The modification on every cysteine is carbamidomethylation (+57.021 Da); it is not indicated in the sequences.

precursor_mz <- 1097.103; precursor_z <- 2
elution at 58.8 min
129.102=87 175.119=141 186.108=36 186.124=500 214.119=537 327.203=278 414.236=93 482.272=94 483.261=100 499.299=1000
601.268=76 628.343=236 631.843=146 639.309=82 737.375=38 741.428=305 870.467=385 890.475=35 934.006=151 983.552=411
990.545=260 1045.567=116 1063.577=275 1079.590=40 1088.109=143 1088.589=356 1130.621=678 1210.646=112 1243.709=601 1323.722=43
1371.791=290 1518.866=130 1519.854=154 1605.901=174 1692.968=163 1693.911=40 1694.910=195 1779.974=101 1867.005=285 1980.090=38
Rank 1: NVISSSSFKLFLELEPQVR
Match probability: 99%
Mods: none
Molecular formula: C100H161N25O30
Cleavages seen: 14 of 18
Species: Homo sapiens
Neutral mass: 2192.191 Da
What each peak is:
129.102=87[?] 175.119=141[y(1)] 186.108=36[?] 186.124=500[a(2)] 214.119=537[b(2)] 327.203=278[b(3)] 414.236=93[b(4)] 482.272=94[y(4)-17] 483.261=100[b(5)-18] 499.299=1000[y(4)]
601.268=76[?] 628.343=236[y(5)] 631.843=146[?] 639.309=82[?] 737.375=38[?] 741.428=305[y(6)] 870.467=385[y(7)] 890.475=35[y(15)^2] 934.006=151[y(16)^2] 983.552=411[y(8)]
990.545=260[y(17)^2] 1045.567=116[b(10)-18] 1063.577=275[b(10)] 1079.590=40[?] 1088.109=143[prec-18^2] 1088.589=356[prec-17^2] 1130.621=678[y(9)] 1210.646=112[b(11)] 1243.709=601[y(10)] 1323.722=43[b(12)]
1371.791=290[y(11)] 1518.866=130[y(12)] 1519.854=154[?] 1605.901=174[y(13)] 1692.968=163[?] 1693.911=40[?] 1694.910=195[b(15)] 1779.974=101[y(15)] 1867.005=285[y(16)] 1980.090=38[y(17)]

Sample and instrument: Source organism: Homo sapiens. The protease used was trypsin. Fragmentation technique: HCD.